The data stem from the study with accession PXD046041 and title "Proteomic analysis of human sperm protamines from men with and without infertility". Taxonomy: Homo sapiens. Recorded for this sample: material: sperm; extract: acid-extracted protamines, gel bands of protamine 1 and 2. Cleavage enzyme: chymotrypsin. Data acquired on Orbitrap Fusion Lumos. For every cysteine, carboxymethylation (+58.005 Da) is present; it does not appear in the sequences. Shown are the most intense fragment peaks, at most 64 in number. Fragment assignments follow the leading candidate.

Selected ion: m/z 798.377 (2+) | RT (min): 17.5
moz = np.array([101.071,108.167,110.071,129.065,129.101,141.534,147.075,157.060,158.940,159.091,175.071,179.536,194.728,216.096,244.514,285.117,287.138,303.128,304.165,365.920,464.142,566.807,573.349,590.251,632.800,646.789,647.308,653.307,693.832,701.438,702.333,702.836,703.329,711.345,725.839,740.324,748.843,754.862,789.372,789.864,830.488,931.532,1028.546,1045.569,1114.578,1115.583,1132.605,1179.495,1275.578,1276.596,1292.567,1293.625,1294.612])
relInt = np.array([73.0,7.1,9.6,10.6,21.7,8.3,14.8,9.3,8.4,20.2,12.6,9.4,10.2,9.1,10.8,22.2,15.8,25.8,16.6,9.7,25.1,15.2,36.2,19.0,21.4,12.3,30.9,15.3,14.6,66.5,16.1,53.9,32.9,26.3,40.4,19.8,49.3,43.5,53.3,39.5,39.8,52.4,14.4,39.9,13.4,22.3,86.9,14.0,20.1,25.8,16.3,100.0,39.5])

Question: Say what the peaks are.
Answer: y2+ +WV at 304.165, y4+ +RL at 573.349, y5+ +K at 701.438, y6+ +E at 830.488, y7+ +T at 931.532, y8+ +N at 1045.569, y9+ +S at 1132.605, y9++ at 566.807, y10+ +C at 1293.625, y10++ at 647.308, y11++ +Q at 711.345, y12++ +S at 754.862, b2+ +SS at 175.071, b3+ +Q at 303.128, b4+ +C at 464.142, b10+ at 1179.495, b10++ at 590.251, b11+ +L at 1292.567, b11++ at 646.789, y8-NH3+ at 1028.546, y9-H2O+ at 1114.578, y9-NH3+ at 1115.583, y10-NH3+ at 1276.596, y11-H2O++ at 702.333, y11-NH3++ at 702.836, b2-H2O+ at 157.060, b3-H2O+ at 285.117, b11-NH3+ at 1275.578, a2+ at 147.075, precursor-H2O++ at 789.372, precursor-NH3++ at 789.864, SQ internal at 216.096, imm. Q at 101.071, imm. W at 159.091

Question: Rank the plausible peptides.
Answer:
1. SSQCSNTEKRLWV [0.99]

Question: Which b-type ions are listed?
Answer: b2, b3, b4, b10 and b11.

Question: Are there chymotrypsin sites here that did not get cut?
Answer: The enzyme failed to cut after L11 and W12, giving a count of 2.

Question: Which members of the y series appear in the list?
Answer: y2, y4, y5, y6, y7, y8, y9, y10, y11 and y12.